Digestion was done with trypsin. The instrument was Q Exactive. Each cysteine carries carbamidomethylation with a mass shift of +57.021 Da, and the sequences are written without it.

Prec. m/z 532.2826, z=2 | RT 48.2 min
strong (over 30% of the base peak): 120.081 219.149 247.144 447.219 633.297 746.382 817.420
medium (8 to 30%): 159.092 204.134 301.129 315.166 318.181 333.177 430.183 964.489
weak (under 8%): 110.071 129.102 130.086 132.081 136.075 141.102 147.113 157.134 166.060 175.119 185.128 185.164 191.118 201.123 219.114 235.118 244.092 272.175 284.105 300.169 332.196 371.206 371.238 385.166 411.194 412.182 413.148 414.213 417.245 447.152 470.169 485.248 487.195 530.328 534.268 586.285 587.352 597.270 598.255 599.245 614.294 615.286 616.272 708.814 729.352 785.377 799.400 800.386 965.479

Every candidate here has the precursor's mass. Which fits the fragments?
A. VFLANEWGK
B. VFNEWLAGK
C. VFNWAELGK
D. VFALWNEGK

D. b and y ions that find a matching peak: 6 for A, 5 for B, 5 for C and 10 for D.

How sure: very strong
Fragment ions: 120.081 = Imm-F, 129.102 = y1-H2O, 130.086 = y1-NH3, 147.113 = y1, 157.134 = internal AL-CO, 159.092 = Imm-W, 185.128 = internal AL, 191.118 = internal FA-CO, 204.134 = y2, 219.114 = internal FA, 219.149 = a2, 244.092 = internal NE, 247.144 = b2, 300.169 = b3-H2O, 301.129 = internal WN, 315.166 = y3-H2O, 318.181 = b3, 332.196 = internal FAL, 333.177 = y3, 371.206 = internal ALW, 414.213 = internal LWN, 447.219 = y4, 485.248 = internal ALWN, 487.195 = internal WNEG, 615.286 = y5-H2O, 616.272 = y5-NH3, 633.297 = y5, 729.352 = y6-NH3, 746.382 = y6, 800.386 = y7-NH3, 817.420 = y7, 964.489 = y8